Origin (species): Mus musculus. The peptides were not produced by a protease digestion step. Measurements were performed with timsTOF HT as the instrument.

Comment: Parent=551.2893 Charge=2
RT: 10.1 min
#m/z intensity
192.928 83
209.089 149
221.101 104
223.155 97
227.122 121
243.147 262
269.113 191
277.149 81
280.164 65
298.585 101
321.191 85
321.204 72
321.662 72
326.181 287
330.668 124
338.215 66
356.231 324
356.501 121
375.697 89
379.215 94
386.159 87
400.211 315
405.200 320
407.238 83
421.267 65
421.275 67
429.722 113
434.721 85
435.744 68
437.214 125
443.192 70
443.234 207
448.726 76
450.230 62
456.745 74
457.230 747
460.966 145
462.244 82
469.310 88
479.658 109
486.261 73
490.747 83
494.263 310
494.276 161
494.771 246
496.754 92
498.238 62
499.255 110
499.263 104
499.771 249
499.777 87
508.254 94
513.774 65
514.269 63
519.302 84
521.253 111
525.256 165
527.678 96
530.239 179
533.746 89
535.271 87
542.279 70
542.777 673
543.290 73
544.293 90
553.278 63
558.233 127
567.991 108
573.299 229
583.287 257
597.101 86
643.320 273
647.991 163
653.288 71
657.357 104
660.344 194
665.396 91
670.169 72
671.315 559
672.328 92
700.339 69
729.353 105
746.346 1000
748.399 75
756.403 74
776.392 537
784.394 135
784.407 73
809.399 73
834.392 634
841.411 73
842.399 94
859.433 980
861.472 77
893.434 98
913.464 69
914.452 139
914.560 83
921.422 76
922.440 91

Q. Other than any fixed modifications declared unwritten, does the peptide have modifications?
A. Modifications to report: none.

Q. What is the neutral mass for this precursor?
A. 1100.564 Da; that is (m/z − 1.00728) times 2.

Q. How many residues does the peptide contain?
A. It has 9 residues.

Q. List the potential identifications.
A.
1. NKLYEQHLG (confidence 99%)

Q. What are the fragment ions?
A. 326.181 = y(3), 583.287 = y(5), 746.346 = y(6), 859.433 = y(7), 494.263 = y(8)++, 243.147 = b(2), 356.231 = b(3), 519.302 = b(4), 776.392 = b(6), 913.464 = b(7), 457.230 = b(7)++, 513.774 = b(8)++, 437.214 = y(4)-NH3, 841.411 = y(7)-H2O, 842.399 = y(7)-NH3, 338.215 = b(3)-H2O, 748.399 = a(6), 542.279 = precursor-H2O++, 542.777 = precursor-NH3++, 508.254 = internal EQHL, 558.233 = internal YEQH